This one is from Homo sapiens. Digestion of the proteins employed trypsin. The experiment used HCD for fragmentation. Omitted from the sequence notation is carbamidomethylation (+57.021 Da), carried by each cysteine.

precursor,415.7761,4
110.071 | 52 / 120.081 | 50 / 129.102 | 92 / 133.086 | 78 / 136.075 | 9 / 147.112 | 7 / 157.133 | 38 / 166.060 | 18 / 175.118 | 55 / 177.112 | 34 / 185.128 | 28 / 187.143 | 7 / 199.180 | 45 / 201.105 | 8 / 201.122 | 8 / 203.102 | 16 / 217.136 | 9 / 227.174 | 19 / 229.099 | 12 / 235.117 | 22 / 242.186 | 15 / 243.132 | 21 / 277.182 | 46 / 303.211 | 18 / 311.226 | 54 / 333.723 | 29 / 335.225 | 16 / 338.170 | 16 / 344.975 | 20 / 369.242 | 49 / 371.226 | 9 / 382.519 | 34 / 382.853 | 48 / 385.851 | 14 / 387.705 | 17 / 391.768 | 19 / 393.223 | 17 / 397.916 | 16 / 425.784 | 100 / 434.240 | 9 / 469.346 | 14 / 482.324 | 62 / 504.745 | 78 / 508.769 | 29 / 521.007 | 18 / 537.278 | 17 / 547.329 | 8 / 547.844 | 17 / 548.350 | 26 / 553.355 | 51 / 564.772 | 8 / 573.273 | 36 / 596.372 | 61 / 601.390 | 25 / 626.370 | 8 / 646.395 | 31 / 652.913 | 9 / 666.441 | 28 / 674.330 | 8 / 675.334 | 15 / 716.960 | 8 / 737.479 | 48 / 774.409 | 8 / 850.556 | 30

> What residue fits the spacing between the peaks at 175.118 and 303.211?
Gap of 128.093 observed, consistent with residue mass 128.095 for lysine (K).

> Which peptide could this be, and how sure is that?
VKKLPMILALHLKR - 99%

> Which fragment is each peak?
110.071 (immonium H); 175.118 (y1); 277.182 (y4^2); 303.211 (y2); 333.723 (y5^2); 369.242 (y6^2); 397.916 (y10^3); 425.784 (y7^2); 469.346 (b4); 482.324 (y8^2); 521.007 (y13^3); 547.844 (y9^2); 553.355 (y4); 596.372 (y10^2); 652.913 (y11^2); 666.441 (y5); 716.960 (y12^2); 737.479 (y6); 850.556 (y7)